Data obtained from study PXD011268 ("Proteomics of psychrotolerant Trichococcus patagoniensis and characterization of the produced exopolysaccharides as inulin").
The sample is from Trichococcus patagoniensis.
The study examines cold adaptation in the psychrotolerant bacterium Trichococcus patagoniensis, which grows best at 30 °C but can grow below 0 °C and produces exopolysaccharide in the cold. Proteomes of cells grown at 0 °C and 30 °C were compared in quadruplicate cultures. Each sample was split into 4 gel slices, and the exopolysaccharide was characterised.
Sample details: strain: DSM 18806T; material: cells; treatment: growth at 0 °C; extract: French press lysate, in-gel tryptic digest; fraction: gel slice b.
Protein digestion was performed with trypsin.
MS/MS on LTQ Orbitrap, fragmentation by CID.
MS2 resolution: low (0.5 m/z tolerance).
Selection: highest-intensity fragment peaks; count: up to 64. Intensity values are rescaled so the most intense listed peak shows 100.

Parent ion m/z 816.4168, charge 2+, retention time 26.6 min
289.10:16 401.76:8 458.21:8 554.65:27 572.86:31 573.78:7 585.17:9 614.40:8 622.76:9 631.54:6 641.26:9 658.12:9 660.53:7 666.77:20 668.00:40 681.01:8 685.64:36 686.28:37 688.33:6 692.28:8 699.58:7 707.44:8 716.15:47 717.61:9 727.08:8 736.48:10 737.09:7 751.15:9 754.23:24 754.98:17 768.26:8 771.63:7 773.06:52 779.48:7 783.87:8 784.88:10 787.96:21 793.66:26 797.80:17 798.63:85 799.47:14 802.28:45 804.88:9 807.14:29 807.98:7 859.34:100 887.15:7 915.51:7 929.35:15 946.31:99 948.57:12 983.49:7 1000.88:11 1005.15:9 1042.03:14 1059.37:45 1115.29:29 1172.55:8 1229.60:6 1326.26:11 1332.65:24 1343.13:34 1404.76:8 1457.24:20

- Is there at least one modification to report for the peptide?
  Yes, carbamidomethylation on C4.

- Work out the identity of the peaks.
    289.10 y2
  802.28 y7
  401.76 y7^2+
  859.34 y8
  946.31 y9
  1059.37 y10
  1172.55 y11
  1332.65 y12
  666.77 y12^2+
  716.15 y13^2+
  686.28 b6
  887.15 b9
  1115.29 b11
  727.08 y6-H2O
  929.35 y9-NH3
  707.44 y13-H2O^2+
  983.49 b10-H2O
  807.14 precursor-H2O^2+

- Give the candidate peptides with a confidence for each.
  TVVC[Carbamidomethyl]IISGGNNDINR (99%)

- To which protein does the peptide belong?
  L-threonine dehydratase (ilvA, A0A2T5IKX1), residues 307 to 321.

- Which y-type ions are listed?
  y2, y7, y8, y9, y10, y11, y12 and y13.

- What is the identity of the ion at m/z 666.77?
  m/z 666.77 represents y12^2+, namely the last 12 residues (CIISGGNNDINR), charge 2+.